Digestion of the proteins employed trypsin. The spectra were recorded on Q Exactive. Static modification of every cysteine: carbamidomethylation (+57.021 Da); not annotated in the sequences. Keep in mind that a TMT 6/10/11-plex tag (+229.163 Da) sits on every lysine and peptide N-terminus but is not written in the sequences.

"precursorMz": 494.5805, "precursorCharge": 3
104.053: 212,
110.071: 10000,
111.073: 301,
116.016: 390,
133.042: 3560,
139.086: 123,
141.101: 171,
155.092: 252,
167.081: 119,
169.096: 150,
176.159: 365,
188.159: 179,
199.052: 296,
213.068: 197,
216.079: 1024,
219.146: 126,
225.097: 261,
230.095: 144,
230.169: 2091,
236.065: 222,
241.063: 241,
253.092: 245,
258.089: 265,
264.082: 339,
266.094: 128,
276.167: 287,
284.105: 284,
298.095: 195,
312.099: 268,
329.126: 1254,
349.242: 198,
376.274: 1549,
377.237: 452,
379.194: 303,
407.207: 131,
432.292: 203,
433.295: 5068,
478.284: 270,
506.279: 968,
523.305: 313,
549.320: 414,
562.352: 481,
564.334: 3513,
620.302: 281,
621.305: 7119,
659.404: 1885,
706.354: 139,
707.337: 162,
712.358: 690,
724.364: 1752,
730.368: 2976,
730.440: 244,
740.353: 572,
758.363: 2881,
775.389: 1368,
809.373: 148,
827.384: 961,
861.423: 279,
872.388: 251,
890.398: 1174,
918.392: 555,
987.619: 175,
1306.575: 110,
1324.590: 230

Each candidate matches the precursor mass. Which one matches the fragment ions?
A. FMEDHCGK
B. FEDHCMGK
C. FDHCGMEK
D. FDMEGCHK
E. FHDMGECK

FEDHCMGK, candidate B.

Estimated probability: 99%
Fragment assignments: 104.053 (imm(M)); 110.071 (imm(H)); 111.073 (imm(H) 13C); 133.042 (imm(C(cam))); 225.097 (int(DH-CO)); 230.169 (tag ion); 253.092 (int(DH)); 298.095 (int(HC)); 349.242 (a1); 376.274 (y1); 377.237 (b1); 433.295 (y2); 478.284 (a2); 506.279 (b2); 564.334 (y3); 621.305 (b3); 706.354 (y4-H2O); 707.337 (y4-NH3); 724.364 (y4); 730.368 (a4); 740.353 (b4-H2O); 758.363 (b4); 861.423 (y5); 890.398 (a5); 918.392 (b5)